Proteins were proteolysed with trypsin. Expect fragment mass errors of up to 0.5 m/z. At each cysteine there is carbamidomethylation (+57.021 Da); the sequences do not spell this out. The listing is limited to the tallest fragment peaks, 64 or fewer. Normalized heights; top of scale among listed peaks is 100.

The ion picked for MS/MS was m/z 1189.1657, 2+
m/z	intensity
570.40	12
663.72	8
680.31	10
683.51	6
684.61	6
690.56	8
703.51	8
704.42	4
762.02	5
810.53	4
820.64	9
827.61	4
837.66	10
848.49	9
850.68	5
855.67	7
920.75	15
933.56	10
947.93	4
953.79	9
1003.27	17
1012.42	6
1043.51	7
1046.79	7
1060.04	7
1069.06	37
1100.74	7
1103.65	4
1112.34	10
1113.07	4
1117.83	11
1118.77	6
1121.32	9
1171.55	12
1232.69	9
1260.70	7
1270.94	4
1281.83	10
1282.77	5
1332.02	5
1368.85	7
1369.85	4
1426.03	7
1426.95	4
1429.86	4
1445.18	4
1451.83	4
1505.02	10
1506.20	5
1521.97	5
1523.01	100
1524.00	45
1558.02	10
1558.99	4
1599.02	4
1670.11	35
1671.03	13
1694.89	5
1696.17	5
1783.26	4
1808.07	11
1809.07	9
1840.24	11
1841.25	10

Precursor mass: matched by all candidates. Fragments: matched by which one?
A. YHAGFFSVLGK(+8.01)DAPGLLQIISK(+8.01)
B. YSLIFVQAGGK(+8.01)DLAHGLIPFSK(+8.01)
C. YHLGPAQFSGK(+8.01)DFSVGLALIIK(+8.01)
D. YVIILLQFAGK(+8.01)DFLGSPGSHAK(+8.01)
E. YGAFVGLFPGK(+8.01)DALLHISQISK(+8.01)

E fits best. The matched b and y ions number 6 for A, 3 for B, 4 for C, 3 for D and 28 for E.

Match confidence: firm
Assigned peaks:
1523.01: y14
1524.00: y14 isotope
1069.06: b20++
1670.11: y15
1003.27: b19-H2O++
920.75: y17++
1671.03: y15 isotope
570.40: y5
1117.83: y10
1840.24: y17
1808.07: b17
1112.34: b21++
1558.02: b15
1841.25: y17 isotope
933.56: y8
837.66: b8-H2O
1505.02: y14-H2O
820.64: y7
1232.69: y11 or a12
1809.07: b17 isotope
690.56: b7-H2O
1260.70: b12
1100.74: y10-NH3
1426.03: y13
1368.85: y12
855.67: b8
1046.79: y9
683.51: y6
1118.77: y10 isotope
1506.20: y14-H2O isotope
1694.89: b16
762.02: y14++
1369.85: y12 isotope
1783.26: y16
827.61: a8
1558.99: b15 isotope